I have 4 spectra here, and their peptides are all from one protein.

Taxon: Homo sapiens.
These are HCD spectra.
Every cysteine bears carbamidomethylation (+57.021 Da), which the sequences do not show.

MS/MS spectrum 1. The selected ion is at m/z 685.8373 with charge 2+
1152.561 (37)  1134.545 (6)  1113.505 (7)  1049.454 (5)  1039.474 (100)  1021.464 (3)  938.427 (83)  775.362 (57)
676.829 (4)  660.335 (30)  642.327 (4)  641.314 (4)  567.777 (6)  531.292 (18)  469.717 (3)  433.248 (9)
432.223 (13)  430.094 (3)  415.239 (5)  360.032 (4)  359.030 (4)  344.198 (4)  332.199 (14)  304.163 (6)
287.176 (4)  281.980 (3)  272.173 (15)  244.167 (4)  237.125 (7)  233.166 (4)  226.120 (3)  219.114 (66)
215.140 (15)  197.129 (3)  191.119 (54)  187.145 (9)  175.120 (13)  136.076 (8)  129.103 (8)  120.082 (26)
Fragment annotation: 175.120 is y1; 304.163 is y2; 432.223 is y3; 531.292 is y4; 660.335 is y5; 775.362 is y6; 938.427 is y7; 469.717 is y7^2; 1039.474 is y8; 1152.561 is y9; 219.114 is b2; 332.199 is b3; 433.248 is b4; 642.327 is y5-H2O; 1021.464 is y8-H2O; 1134.545 is y9-H2O; 567.777 is y9-H2O^2; 641.314 is y10-H2O^2; 415.239 is b4-H2O; 191.119 is a2; 676.829 is prec-H2O^2; 187.145 is internal-LT-CO; 197.129 is internal-LT-H2O; 215.140 is internal-LT; 120.082 is imm(F); 136.076 is imm(Y)
Potential peptides:
1. AFLTYDEVQER (0.99)

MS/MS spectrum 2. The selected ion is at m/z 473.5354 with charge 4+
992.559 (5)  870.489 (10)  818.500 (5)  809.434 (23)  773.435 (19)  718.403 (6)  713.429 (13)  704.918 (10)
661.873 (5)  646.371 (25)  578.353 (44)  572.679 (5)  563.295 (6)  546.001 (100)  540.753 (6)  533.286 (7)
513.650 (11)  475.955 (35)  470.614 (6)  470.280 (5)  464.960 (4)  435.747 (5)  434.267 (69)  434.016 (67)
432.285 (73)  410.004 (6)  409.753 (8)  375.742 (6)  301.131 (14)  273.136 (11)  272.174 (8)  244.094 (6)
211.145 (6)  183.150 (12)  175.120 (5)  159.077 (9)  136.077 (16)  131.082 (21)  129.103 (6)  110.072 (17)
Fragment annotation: 175.120 is y1; 272.174 is y2; 375.742 is y6^2; 432.285 is y7^2; 713.429 is y12^2; 475.955 is y12^3; 513.650 is y13^3; 818.500 is y14^2; 546.001 is y14^3; 409.753 is y14^4; 578.353 is y15^3; 434.016 is y15^4; 159.077 is b2; 704.918 is y12-NH3^2; 131.082 is a2; 183.150 is internal-PL-CO; 211.145 is internal-PL; 563.295 is internal-PPRPD; 410.004 is y14^4 isotope; 434.267 is y15^4 isotope
Potential peptides:
1. SAPPLPPRPDLPPRKPR (0.99)

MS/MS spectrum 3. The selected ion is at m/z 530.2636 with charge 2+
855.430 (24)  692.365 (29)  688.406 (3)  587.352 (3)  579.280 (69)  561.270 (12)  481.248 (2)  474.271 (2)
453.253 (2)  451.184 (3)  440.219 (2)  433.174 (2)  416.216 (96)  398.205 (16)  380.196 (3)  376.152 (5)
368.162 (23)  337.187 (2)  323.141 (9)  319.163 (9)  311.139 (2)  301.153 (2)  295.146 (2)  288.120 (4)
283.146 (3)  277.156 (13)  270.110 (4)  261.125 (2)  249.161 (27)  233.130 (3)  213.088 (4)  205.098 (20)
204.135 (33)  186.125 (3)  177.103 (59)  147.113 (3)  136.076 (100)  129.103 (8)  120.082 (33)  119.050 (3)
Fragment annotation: 147.113 is y1; 204.135 is y2; 319.163 is y3; 416.216 is y4; 579.280 is y5; 692.365 is y6; 855.430 is y7; 205.098 is b2; 368.162 is b3; 481.248 is b4; 129.103 is y1-H2O; 186.125 is y2-H2O; 301.153 is y3-H2O; 398.205 is y4-H2O; 561.270 is y5-H2O; 177.103 is a2; 453.253 is a4; 213.088 is internal-PD; 233.130 is internal-YP-CO; 249.161 is internal-YL-CO; 261.125 is internal-YP; 270.110 is internal-PDG; 277.156 is internal-YL; 283.146 is internal-FY-CO; 311.139 is internal-FY; 376.152 is internal-YPD; 433.174 is internal-YPDG; 440.219 is internal-YLY; 120.082 is imm(F); 136.076 is imm(Y)
Potential peptides:
1. GFYLYPDGK (0.99)

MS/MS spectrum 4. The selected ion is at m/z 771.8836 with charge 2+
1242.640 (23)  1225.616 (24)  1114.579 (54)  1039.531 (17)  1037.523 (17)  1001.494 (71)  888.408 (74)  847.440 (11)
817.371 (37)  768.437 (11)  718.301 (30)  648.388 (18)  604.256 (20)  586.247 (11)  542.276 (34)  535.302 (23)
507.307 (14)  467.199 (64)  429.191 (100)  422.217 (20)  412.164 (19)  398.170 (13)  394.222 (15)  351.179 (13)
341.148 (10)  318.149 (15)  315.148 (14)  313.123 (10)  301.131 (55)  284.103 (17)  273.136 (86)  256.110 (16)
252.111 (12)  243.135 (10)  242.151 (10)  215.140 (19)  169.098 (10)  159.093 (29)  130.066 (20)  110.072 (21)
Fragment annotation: 313.123 is y2; 467.199 is y4; 604.256 is y5; 718.301 is y6; 817.371 is y7; 888.408 is y8; 1001.494 is y9; 1114.579 is y10; 1242.640 is y11; 301.131 is b2; 429.191 is b3; 542.276 is b4; 1225.616 is y11-NH3; 284.103 is b2-NH3; 412.164 is b3-NH3; 273.136 is a2; 242.151 is internal-QL; 252.111 is internal-NH; 315.148 is internal-WQ; 318.149 is internal-PGY; 351.179 is internal-VNH; 422.217 is internal-AVNH; 110.072 is imm(H); 159.093 is imm(W)
Potential peptides:
1. NWQLLAVNHPGYM (0.99)

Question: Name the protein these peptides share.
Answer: E3 ubiquitin-protein ligase CBL-C (CBLC, Q9ULV8).

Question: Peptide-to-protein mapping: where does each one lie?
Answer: NWQLLAVNHPGYM (227-239), AFLTYDEVQER (240-250), GFYLYPDGK (305-313), SAPPLPPRPDLPPRKPR (432-448).

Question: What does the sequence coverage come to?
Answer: 50 out of 474 residues (11%).